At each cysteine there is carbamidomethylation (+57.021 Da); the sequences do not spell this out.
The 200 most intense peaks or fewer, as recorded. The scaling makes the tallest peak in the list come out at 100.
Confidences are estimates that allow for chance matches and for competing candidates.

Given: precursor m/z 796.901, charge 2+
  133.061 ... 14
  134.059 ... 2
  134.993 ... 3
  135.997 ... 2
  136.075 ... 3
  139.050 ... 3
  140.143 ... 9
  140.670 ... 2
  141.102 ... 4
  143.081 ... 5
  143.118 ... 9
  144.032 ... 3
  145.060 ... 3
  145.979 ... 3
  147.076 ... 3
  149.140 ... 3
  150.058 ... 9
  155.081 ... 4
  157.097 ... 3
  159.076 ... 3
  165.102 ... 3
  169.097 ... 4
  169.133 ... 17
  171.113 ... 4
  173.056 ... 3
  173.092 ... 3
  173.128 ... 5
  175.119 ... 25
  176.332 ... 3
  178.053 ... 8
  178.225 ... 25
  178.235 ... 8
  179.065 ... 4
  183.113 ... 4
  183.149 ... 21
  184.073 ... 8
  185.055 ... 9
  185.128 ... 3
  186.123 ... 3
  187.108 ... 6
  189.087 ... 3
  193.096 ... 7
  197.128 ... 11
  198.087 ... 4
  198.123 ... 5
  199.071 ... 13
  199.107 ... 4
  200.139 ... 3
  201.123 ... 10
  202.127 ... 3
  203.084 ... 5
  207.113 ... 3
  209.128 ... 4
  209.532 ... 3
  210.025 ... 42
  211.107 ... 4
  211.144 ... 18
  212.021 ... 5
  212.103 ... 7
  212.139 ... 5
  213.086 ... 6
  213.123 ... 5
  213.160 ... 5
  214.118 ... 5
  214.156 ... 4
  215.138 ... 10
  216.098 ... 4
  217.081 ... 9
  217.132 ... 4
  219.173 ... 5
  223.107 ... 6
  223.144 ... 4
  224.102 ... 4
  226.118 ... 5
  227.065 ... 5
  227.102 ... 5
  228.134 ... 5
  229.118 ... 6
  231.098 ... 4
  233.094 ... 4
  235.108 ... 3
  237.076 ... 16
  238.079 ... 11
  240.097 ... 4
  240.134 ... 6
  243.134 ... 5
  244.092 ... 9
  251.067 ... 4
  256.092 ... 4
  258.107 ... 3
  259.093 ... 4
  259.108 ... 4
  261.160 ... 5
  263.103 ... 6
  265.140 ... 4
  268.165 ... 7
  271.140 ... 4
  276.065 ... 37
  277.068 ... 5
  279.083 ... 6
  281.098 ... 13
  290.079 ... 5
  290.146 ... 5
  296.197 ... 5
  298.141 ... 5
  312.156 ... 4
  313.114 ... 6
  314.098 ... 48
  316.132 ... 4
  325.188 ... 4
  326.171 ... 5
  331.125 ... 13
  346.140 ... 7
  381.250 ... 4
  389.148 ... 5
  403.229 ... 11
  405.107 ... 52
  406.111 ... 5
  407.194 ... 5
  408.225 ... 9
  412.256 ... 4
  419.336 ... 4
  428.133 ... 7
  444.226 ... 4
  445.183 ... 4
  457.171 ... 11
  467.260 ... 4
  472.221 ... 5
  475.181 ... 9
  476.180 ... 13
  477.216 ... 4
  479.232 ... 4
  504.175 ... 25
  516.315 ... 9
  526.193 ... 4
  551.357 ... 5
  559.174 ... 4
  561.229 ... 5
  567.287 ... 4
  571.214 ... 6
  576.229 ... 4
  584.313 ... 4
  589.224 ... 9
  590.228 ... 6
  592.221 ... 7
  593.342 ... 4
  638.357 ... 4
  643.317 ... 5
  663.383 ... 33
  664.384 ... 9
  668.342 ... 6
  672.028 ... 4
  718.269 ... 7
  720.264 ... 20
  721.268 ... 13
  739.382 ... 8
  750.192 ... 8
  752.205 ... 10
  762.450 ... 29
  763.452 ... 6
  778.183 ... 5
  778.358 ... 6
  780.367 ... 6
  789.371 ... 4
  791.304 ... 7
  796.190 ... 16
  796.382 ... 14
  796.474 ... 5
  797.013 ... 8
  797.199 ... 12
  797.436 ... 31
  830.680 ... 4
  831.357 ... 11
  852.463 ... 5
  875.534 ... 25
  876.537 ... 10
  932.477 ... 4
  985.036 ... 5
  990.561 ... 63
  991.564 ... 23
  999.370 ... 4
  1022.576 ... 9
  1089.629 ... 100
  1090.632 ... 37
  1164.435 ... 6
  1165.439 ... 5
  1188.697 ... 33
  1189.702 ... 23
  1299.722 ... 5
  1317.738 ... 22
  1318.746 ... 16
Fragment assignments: 1089.629 y9, 990.561 y8, 405.107 b3, 276.065 b2, 1090.632 y9 M+1, 1188.697 y10, 663.383 y5, 762.450 y6, 504.175 b4, 175.119 y1, 875.534 y7, 991.564 y8 M+1, 1189.702 y10 M+1, 1317.738 y11, 1318.746 y11 M+1, 476.180 a4, 831.357 b7, 403.229 y3, 876.537 y7 M+1, 201.123 EV-CO internal, 664.384 y5 M+1, 516.315 y4, 739.382 y12 2+, 718.269 b6, 229.118 EV internal, 763.452 y6 M+1, 261.160 FI internal, 406.111 b3 M+1, 389.148 CEV internal, 290.079 CE internal, 1299.722 y11-H2O, 213.160 LV internal, 277.068 b2 M+1, 290.146 y2, 211.107 EV-H2O internal, 202.127 EV-CO internal M+1
Top hit: DCEVVDLVFILDR
Est. probability: 99%
Not ruled out: nothing close
Monoisotopic mass: 1591.7916 Da
Explained intensity: 40%

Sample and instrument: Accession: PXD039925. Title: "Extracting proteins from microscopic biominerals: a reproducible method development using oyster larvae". Organism of origin: Magallana hongkongensis. The digestion used trypsin. The measurements used Orbitrap Fusion Lumos as the mass spectrometer and HCD for fragmentation.